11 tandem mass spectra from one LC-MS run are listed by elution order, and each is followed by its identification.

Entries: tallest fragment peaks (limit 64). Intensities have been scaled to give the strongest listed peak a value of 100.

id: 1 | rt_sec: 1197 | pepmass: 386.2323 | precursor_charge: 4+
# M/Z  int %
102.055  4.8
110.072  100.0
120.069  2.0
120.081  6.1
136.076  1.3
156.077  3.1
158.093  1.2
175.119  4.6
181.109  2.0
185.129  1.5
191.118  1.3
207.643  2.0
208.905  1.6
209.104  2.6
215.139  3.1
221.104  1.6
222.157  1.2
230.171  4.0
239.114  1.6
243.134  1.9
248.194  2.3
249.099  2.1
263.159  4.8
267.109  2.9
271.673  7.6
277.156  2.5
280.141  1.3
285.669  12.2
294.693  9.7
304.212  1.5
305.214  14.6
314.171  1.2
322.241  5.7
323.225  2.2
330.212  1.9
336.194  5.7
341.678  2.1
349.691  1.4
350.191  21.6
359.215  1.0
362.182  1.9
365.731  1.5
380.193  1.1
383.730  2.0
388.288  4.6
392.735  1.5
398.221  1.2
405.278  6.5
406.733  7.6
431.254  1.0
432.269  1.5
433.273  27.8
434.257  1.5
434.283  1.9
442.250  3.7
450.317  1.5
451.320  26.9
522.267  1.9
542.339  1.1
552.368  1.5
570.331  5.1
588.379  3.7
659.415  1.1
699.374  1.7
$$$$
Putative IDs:
#1 [+304.2071]-QHELAAHK[+304.2071] [0.99]
Chemical formula: C56[13C]14H114N16[15N]4O18
Assignments: 102.055 = E immonium | 110.072 = H immonium | 181.109 = AH-CO internal | 185.129 = LA internal | 209.104 = AH internal | 215.139 = EL-CO internal | 239.114 = HE-CO internal | 243.134 = EL internal | 249.099 = HE-H2O internal | 267.109 = HE internal | 277.156 = b(2)-NH3++ | 280.141 = AAH internal | 285.669 = b(2)++ | 294.693 = y(2)++ | 305.214 = tag ion | 314.171 = ELA internal | 330.212 = y(3)++ | 341.678 = b(3)-NH3++ | 350.191 = b(3)++ | 362.182 = HEL-H2O internal | 365.731 = y(4)++ | 380.193 = HEL internal | 398.221 = b(4)-NH3++ | 405.278 = a(1) | 406.733 = b(4)++ | 433.273 = b(1) | 442.250 = b(5)++ | 451.320 = y(1) | 542.339 = a(2) | 570.331 = b(2) | 588.379 = y(2) | 659.415 = y(3) | 699.374 = b(3)

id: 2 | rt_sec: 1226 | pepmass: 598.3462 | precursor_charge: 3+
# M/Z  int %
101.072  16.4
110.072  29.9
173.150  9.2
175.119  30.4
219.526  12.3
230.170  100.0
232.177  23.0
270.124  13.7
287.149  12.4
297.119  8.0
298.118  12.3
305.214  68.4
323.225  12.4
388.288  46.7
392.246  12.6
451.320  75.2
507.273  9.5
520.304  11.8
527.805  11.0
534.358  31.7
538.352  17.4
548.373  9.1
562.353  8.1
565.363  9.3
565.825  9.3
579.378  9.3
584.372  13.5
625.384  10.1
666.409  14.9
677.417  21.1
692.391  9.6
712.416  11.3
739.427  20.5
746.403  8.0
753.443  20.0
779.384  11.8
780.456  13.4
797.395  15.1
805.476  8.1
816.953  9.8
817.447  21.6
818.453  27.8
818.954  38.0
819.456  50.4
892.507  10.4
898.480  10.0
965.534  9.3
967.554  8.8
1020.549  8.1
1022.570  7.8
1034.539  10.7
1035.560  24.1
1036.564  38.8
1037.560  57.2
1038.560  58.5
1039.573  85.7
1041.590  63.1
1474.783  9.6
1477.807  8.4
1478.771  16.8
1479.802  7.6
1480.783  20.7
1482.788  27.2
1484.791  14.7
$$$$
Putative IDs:
#1 [+304.2071]-SDK[+304.2071]DSSGGK[+304.2071] [0.90]
Chemical formula: C57[13C]21H132N14[15N]6O26
Assignments: 305.214 = tag ion | 392.246 = b(1) | 451.320 = y(1) | 507.273 = b(2) | 527.805 = b(4)++ | 565.363 = y(3) | 692.391 = y(8)-H2O++ | 739.427 = y(5)

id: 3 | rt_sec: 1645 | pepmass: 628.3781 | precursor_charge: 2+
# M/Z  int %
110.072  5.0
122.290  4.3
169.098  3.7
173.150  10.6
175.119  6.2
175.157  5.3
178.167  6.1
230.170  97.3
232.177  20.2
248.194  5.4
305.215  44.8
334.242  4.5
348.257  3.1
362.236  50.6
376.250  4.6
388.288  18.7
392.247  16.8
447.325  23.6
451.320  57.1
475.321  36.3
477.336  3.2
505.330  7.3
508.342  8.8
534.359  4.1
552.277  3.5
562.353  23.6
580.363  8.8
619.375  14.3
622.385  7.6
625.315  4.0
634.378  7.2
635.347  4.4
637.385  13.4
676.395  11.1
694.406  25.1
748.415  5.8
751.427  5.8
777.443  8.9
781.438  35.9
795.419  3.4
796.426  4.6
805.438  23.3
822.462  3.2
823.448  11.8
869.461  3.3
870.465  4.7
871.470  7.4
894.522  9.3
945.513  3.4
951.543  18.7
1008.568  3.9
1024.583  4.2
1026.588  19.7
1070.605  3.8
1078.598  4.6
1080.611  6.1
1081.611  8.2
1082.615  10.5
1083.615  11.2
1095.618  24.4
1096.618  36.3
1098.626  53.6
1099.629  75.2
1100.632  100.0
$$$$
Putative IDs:
#1 [+304.2071]-GISGGEK[+304.2071] [0.99]
Chemical formula: C42[13C]14H96N10[15N]4O17
Assignments: 305.215 = tag ion | 334.242 = a(1) | 362.236 = b(1) | 447.325 = a(2) | 451.320 = y(1) | 475.321 = b(2) | 534.359 = a(3) | 562.353 = b(3) | 580.363 = y(2) | 619.375 = b(4) | 637.385 = y(3) | 676.395 = b(5) | 694.406 = y(4) | 777.443 = a(6) | 781.438 = y(5) | 805.438 = b(6) | 894.522 = y(6)

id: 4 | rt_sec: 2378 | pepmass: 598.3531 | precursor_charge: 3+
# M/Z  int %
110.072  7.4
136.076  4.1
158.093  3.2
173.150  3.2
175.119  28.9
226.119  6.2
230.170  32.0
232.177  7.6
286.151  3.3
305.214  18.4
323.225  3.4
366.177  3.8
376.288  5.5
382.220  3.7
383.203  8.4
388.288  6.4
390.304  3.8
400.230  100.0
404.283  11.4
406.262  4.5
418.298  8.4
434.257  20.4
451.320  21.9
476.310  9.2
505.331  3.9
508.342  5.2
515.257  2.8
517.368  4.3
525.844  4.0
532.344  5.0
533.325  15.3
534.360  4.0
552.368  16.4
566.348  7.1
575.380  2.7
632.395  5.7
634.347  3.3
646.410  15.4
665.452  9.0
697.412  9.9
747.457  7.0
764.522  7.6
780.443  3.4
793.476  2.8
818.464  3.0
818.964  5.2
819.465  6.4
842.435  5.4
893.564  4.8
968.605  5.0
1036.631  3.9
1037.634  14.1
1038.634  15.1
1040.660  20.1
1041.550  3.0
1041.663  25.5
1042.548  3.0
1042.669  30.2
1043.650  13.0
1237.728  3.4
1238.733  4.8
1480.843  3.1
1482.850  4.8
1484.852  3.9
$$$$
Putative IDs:
#1 [+304.2071]-VK[+304.2071]DVVEDPQR [0.99]
Chemical formula: C66[13C]14H135N17[15N]4O24
Assignments: 158.093 = y(1)-NH3 | 175.119 = y(1) | 286.151 = y(2)-NH3 | 305.214 = tag ion | 376.288 = a(1) | 382.220 = y(3)-H2O | 383.203 = y(3)-NH3 | 400.230 = y(3) | 404.283 = b(1) | 476.310 = b(3)++ | 515.257 = y(4) | 525.844 = b(4)++ | 575.380 = b(5)++ | 697.412 = b(7)++ | 842.435 = y(7)

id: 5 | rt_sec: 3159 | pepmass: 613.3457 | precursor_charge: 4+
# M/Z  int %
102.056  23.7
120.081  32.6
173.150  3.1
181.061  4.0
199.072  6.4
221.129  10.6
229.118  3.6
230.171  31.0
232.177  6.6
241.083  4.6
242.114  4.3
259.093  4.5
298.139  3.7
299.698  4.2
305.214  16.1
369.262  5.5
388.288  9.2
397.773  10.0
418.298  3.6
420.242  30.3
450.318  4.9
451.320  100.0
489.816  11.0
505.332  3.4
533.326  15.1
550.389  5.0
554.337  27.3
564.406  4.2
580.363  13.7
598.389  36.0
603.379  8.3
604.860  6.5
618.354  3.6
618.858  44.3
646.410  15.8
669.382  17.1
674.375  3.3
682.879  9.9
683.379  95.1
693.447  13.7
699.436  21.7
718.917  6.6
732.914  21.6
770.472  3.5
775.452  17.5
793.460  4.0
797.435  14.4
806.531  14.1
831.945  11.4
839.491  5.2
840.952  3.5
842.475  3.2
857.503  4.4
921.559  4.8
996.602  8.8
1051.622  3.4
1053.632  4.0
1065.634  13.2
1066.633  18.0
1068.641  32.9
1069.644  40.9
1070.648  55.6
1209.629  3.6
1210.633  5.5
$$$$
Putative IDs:
#1 [+304.2071]-K[+304.2071]GPSEEEVESATFK[+304.2071] [0.99]
Chemical formula: C90[13C]21H179N19[15N]6O35
Assignments: 102.056 = E immonium | 120.081 = F immonium | 229.118 = EV internal | 241.083 = EE-H2O internal | 242.114 = GPS internal | 259.093 = EE internal | 299.698 = y(2)++ | 305.214 = tag ion | 369.262 = b(1)++ | 397.773 = b(2)++ | 451.320 = y(1) | 489.816 = b(4)++ | 554.337 = b(5)++ | 598.389 = y(2) | 618.858 = b(6)++ | 674.375 = b(7)-H2O++ | 683.379 = b(7)++ | 699.436 = y(3) | 732.914 = b(8)++ | 770.472 = y(4) | 797.435 = b(9)++ | 831.945 = b(10)-H2O++ | 839.491 = y(5)-H2O | 840.952 = b(10)++ | 857.503 = y(5)

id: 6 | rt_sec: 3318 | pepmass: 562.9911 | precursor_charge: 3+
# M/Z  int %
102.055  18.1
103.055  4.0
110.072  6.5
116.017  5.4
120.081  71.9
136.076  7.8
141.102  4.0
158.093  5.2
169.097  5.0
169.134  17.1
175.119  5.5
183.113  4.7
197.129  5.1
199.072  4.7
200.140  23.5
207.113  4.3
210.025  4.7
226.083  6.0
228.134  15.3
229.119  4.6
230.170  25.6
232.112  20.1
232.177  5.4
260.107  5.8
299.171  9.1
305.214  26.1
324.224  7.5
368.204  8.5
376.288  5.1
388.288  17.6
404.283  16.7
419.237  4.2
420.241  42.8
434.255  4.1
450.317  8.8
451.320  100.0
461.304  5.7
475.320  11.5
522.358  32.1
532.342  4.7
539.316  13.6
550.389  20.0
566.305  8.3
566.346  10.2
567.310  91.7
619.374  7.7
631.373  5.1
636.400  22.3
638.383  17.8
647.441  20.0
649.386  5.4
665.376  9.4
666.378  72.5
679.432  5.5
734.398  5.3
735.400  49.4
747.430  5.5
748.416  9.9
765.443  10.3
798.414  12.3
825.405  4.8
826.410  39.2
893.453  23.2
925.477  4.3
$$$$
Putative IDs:
#1 [+304.2071]-VASSEDFPVK[+304.2071] [0.99]
Chemical formula: C64[13C]14H125N13[15N]4O23
Assignments: 102.055 = E immonium | 120.081 = F immonium | 305.214 = tag ion | 324.224 = y(3)++ | 376.288 = a(1) | 404.283 = b(1) | 451.320 = y(1) | 475.320 = b(2) | 550.389 = y(2) | 631.373 = b(4)-H2O | 647.441 = y(3) | 649.386 = b(4) | 893.453 = b(6)
Likely co-fragmented peptide: [+304.2071]-DFVC[+57.0215]VENAK[+304.2071] (3+), giving 522.358 = y(2) | 567.310 = b(2) | 636.400 = y(3) | 666.378 = b(3) | 765.443 = y(4) | 826.410 = b(4) | 925.477 = b(5)

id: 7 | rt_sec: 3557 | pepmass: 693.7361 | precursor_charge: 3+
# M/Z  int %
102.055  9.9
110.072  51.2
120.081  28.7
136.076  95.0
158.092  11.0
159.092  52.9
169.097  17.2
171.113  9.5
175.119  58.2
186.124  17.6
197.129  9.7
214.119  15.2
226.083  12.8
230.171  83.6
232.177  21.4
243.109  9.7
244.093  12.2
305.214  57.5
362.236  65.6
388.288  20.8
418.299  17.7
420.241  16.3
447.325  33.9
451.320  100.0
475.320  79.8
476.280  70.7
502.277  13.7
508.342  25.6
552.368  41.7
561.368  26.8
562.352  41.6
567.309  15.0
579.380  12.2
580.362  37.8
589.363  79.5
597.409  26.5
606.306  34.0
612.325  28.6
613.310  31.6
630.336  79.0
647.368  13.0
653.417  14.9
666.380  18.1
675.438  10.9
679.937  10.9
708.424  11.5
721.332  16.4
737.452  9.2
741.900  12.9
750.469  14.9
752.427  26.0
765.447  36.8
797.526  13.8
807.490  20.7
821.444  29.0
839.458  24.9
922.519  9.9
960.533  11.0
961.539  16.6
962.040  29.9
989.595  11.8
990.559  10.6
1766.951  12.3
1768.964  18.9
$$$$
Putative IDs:
#1 [+304.2071]-DADDK[+304.2071]ETVPVLLR [0.90]
Chemical formula: C79[13C]14H157N19[15N]4O29
Assignments: 102.055 = E immonium | 158.092 = y(1)-NH3 | 175.119 = y(1) | 305.214 = tag ion | 420.241 = b(1) | 597.409 = y(5) | 606.306 = b(3) | 679.937 = y(9)++ | 721.332 = b(4) | 737.452 = y(10)++ | 741.900 = b(8)++ | 797.526 = y(7)
Likely co-fragmented peptide: [+304.2071]-GNIYSVNEGNAQNWDGPTTK[+304.2071] (4+), giving 451.320 = y(1) | 476.280 = b(2) | 552.368 = y(2) | 589.363 = b(3) | 653.417 = y(3) | 750.469 = y(4) | 752.427 = b(4) | 807.490 = y(5) | 839.458 = b(5) | 922.519 = y(6)

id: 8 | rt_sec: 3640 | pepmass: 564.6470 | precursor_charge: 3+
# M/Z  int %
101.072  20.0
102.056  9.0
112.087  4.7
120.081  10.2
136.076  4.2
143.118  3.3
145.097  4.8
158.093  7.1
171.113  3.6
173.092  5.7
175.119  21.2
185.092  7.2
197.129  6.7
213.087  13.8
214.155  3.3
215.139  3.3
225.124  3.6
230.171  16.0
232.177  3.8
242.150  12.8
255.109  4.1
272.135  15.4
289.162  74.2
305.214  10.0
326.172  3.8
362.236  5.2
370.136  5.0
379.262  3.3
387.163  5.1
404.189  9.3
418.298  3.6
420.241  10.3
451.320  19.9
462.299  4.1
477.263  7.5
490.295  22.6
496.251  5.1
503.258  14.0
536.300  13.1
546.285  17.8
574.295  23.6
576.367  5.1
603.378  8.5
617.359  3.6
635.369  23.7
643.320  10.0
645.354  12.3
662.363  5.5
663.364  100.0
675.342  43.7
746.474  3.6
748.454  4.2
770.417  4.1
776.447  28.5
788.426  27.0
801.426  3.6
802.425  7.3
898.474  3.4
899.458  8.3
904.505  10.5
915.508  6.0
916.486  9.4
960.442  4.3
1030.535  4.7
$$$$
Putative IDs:
#1 [+304.2071]-DGSVLQLTAVDNR [0.99]
Chemical formula: C65[13C]7H123N19[15N]2O25
Assignments: 101.072 = Q immonium | 112.087 = R-NH3 immonium | 143.118 = AV-CO internal | 145.097 = TA-CO internal | 158.093 = y(1)-NH3 | 171.113 = AV internal | 173.092 = TA internal | 175.119 = y(1) | 197.129 = LT-H2O internal | 214.155 = LQ-CO internal | 215.139 = LT internal | 242.150 = LQ internal | 272.135 = y(2)-NH3 | 289.162 = y(2) | 305.214 = tag ion | 387.163 = y(3)-NH3 | 404.189 = y(3) | 420.241 = b(1) | 477.263 = b(2) | 503.258 = y(4) | 536.300 = a(3) | 546.285 = b(3)-H2O | 574.295 = y(5) | 635.369 = a(4) | 645.354 = b(4)-H2O | 663.364 = b(4) | 675.342 = y(6) | 748.454 = a(5) | 770.417 = y(7)-H2O | 776.447 = b(5) | 788.426 = y(7) | 898.474 = y(8)-H2O | 899.458 = y(8)-NH3 | 904.505 = b(6) | 916.486 = y(8)
Likely co-fragmented peptide: [+304.2071]-GQLESTEFSFSR (3+), giving 490.295 = b(2) | 496.251 = y(4) | 603.378 = b(3) | 643.320 = y(5) | 960.442 = y(8)

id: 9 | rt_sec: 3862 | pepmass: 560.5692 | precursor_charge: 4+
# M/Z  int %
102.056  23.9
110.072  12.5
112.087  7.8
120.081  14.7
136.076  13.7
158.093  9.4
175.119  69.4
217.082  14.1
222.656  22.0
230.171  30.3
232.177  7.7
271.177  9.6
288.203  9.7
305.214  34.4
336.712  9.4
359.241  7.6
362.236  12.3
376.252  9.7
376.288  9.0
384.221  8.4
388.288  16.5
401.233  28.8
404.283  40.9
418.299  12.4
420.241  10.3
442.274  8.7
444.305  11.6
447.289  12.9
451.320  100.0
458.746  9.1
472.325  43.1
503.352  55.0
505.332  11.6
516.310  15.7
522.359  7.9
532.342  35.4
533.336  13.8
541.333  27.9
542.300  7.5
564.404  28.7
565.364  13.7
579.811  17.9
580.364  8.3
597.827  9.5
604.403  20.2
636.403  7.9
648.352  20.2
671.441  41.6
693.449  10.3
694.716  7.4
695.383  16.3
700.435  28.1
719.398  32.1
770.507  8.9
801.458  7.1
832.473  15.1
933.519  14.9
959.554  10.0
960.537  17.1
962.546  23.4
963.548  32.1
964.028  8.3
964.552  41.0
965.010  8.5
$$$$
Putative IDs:
#1 [+304.2071]-QK[+304.2071]TDLEDELDRLR [0.99]
Chemical formula: C83[13C]14H165N23[15N]4O32
Assignments: 102.056 = E immonium | 112.087 = R-NH3 immonium | 158.093 = y(1)-NH3 | 175.119 = y(1) | 222.656 = y(3)++ | 271.177 = y(2)-NH3 | 288.203 = y(2) | 305.214 = tag ion | 336.712 = y(5)++ | 401.233 = y(6)++ | 444.305 = y(3) | 458.746 = y(7)++ | 541.333 = b(4)++ | 542.300 = y(4)-NH3 | 579.811 = y(9)++ | 801.458 = y(6)

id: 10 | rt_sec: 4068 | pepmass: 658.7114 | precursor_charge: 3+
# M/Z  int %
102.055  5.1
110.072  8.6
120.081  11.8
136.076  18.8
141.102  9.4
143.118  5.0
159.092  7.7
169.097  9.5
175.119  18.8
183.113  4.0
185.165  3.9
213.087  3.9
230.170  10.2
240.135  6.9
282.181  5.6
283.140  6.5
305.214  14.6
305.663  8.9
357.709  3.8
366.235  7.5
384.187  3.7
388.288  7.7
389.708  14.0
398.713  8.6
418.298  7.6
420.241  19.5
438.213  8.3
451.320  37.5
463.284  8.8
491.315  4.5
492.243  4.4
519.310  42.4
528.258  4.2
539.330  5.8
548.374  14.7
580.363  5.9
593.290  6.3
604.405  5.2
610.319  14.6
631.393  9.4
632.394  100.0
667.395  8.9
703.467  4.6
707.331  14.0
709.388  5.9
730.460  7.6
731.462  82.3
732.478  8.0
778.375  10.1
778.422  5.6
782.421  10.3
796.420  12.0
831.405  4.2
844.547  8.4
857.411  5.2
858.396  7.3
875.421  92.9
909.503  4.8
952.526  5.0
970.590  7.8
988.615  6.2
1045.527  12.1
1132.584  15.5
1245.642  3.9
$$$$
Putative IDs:
#1 [+304.2071]-SAM[+15.9949]VSIIGLDSEK[+304.2071] [0.90]
Chemical formula: C73[13C]14H150N16[15N]4O28S
Assignments: 102.055 = E immonium | 305.214 = tag ion | 451.320 = y(1) | 463.284 = b(2) | 580.363 = y(2) | 610.319 = b(3) | 667.395 = y(3) | 709.388 = b(4) | 782.421 = y(4) | 796.420 = b(5) | 909.503 = b(6) | 952.526 = y(6)
Likely co-fragmented peptide: [+304.2071]-DVIVISGLPANTSTER (3+), giving 175.119 = y(1) | 492.243 = y(4) | 519.310 = b(2) | 593.290 = y(5) | 632.394 = b(3) | 707.331 = y(6) | 731.462 = b(4) | 844.547 = b(5) | 875.421 = y(8) | 1045.527 = y(10) | 1245.642 = y(12)

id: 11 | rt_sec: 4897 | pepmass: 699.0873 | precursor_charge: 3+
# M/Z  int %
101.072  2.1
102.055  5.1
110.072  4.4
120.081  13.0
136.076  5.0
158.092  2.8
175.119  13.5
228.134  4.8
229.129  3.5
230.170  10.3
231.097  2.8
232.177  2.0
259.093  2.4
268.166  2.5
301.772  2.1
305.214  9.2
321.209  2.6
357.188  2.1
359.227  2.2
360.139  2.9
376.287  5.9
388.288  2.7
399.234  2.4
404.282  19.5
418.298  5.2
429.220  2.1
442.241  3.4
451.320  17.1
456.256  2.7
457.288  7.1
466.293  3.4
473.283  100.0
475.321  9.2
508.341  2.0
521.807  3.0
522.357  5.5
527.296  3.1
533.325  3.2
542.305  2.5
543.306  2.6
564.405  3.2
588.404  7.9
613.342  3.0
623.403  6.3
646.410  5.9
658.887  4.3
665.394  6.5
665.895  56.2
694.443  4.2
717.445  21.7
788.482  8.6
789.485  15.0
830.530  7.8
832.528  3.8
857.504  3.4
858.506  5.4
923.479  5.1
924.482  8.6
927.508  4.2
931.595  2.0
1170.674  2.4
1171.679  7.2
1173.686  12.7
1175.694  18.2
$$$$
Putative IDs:
#1 [+304.2071]-EVIALTEEVLATAK[+304.2071] [0.85]
Chemical formula: C82[13C]14H165N17[15N]4O29
Assignments: 102.055 = E immonium | 305.214 = tag ion | 451.320 = y(1) | 522.357 = y(2) | 533.325 = b(2) | 623.403 = y(3) | 646.410 = b(3) | 694.443 = y(4) | 717.445 = b(4) | 830.530 = b(5)

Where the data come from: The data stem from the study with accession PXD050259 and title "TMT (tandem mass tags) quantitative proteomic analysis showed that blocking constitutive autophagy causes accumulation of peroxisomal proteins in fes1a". The sample comes from Arabidopsis thaliana. Digestion of the proteins employed trypsin. Fragmentation: HCD; instrument: Q Exactive HF.